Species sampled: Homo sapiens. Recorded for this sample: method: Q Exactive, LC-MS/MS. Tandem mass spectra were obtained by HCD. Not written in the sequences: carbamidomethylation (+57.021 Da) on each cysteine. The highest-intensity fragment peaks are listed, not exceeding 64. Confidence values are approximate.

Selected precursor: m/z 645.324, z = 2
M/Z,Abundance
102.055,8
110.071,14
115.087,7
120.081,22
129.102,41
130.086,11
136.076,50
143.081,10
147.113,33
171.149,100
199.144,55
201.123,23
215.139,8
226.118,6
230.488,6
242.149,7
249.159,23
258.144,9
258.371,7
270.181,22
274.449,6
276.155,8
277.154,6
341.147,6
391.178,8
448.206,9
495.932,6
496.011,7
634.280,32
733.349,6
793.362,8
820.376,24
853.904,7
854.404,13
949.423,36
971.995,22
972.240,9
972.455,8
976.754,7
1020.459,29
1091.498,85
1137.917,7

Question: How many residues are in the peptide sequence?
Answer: The peptide has 12 residues.

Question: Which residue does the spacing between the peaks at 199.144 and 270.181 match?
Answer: Difference 71.037, in line with alanine (A) (residue mass 71.037).

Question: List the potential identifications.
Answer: VVAAESVWGDEK (0.99)

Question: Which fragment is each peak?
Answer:
171.149 → a2
1091.498 → y10
199.144 → b2
129.102 → y1-H2O
949.423 → y8
147.113 → y1
634.280 → y5
1020.459 → y9
820.376 → y7
270.181 → b3
130.086 → y1-NH3
143.081 → int AA
258.144 → y2-H2O
448.206 → y4
102.055 → imm(E)
276.155 → y2
391.178 → y3
242.149 → int VAA
115.087 → int AA-CO
733.349 → y6

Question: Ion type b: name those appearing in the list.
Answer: b2 and b3.